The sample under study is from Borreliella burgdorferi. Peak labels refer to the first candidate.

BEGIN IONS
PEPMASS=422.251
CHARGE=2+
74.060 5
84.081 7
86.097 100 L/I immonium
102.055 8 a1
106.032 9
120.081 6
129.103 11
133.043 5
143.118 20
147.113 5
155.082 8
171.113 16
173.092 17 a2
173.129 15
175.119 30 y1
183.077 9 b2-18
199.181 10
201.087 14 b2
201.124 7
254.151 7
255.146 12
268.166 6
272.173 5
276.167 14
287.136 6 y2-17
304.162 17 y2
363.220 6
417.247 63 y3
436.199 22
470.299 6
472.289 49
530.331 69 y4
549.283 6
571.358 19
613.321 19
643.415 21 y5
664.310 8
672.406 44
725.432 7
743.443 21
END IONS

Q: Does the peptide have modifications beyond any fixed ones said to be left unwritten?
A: Reportable modification: yes; acetylation on the N-terminus.

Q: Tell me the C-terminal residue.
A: R = arginine.

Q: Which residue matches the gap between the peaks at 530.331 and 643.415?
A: Peak-to-peak difference 113.084; matches leucine or isoleucine (L/I), residue mass 113.084.

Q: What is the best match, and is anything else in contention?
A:
1) [Acetyl]-SAILLER | 99%

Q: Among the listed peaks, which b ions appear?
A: b2.